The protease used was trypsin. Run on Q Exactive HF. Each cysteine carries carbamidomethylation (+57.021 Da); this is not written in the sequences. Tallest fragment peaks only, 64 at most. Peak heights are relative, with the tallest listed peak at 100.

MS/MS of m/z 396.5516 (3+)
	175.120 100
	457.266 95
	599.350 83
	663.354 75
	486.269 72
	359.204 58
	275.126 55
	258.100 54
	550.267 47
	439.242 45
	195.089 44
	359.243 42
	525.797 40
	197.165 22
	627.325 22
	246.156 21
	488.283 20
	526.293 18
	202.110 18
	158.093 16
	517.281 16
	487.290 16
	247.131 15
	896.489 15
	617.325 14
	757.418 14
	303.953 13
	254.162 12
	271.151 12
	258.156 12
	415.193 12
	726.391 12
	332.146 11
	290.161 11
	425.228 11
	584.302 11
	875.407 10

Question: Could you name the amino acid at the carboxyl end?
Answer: Arginine (R)

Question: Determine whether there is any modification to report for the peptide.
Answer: Negative.

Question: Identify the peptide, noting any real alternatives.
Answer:
- HHGLVERPSR (confident, 99%)

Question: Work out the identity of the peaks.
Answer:
- y1-NH3, 158.093
- y1, 175.120
- int. HG, 195.089
- a2, 247.131
- int. RP, 254.162
- y4++, 258.156
- b2, 275.126
- b3, 332.146
- y3, 359.204
- y8++, 457.266
- y9-NH3++, 517.281
- y9++, 525.797
- b5-H2O, 526.293
- y5-NH3, 627.325
- y6-NH3, 726.391
- y8-NH3, 896.489

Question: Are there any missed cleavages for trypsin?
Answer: Missed cleavages: none.

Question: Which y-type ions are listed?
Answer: y1, y3, y4, y8 and y9.